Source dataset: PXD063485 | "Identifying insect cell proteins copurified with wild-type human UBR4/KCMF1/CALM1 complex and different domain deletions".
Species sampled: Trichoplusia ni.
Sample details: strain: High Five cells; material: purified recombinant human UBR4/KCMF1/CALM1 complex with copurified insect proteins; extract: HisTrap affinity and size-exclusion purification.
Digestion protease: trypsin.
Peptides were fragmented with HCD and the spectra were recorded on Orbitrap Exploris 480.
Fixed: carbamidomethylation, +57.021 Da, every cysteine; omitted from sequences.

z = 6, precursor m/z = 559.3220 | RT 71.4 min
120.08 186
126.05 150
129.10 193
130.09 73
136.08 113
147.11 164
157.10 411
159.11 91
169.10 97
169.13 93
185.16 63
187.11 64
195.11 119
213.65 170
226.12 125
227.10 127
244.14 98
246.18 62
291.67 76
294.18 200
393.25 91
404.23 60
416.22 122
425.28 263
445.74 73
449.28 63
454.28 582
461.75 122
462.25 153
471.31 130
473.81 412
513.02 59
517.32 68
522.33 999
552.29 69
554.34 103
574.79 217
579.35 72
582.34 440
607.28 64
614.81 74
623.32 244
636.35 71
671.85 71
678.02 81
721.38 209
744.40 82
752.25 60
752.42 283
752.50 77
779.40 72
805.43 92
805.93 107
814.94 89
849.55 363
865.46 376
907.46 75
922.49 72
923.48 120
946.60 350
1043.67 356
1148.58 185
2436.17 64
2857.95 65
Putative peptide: RSPLQPQQQGRVQPEPPVVSVPPPPKPAIVK - 0.90
Modifications: none
Monoisotopic mass: 3349.8987 Da
Precursor error: -3.1 ppm
Bonds covered: 12 of 30
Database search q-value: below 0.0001
Taxon: Trichoplusia ni
Measured neutral mass: 3349.888 Da
Assignments: 129.10: y1-H2O, 130.09: y1-NH3, 147.11: y1, 159.11: VS-CO internal, 169.10: PA internal, 187.11: VS internal, 195.11: PP internal, 226.12: QP internal, 227.10: PE internal, 244.14: b2, 246.18: y2, 291.67: b5(2+), 294.18: PPV internal, 393.25: PPVV internal, 404.23: b7(2+), 425.28: y8(2+), 454.28: b4, 473.81: y9(2+), 517.32: PPPPK internal, 522.33: y10(2+), 552.29: b10-NH3(2+), 554.34: a5, 579.35: PPVVSV internal, 582.34: b5, 752.42: b13(2+), 752.50: y7, 849.55: y8, 865.46: b15(2+), 946.60: y9, 1043.67: y10